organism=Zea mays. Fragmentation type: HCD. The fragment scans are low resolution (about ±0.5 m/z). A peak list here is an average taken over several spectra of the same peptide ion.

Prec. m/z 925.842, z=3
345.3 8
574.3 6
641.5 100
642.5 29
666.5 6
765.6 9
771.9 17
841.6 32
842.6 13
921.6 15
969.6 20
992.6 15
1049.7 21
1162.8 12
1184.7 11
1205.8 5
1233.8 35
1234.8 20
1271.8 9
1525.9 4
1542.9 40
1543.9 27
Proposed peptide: KLPAGAGAVGVAGLAPSSSSQQSLPAQVAR
Chance of being right: 90%
Theoretical neutral mass: 2774.5039 Da
Matched intensity: 99%
Backbone bonds with an ion: 13 of 29
Order taken from the database: K1-A8, G10-V11, P16-S18, S20-Q21, S23-L24, P25-Q27, V28-R30
Peak labels: 345.3 is y3, 641.5 is y6, 841.6 is y8, 969.6 is y9, 1184.7 is y11, 1271.8 is y12, 1542.9 is y15, 771.9 is y15(2+), 666.5 is b8, 765.6 is b9, 921.6 is b11, 992.6 is b12, 1049.7 is b13, 1162.8 is b14, 1233.8 is b15, 1525.9 is y15-17, 1205.8 is a15, 642.5 is y6+i, 842.6 is y8+i, 1234.8 is b15+i, 1543.9 is y15+i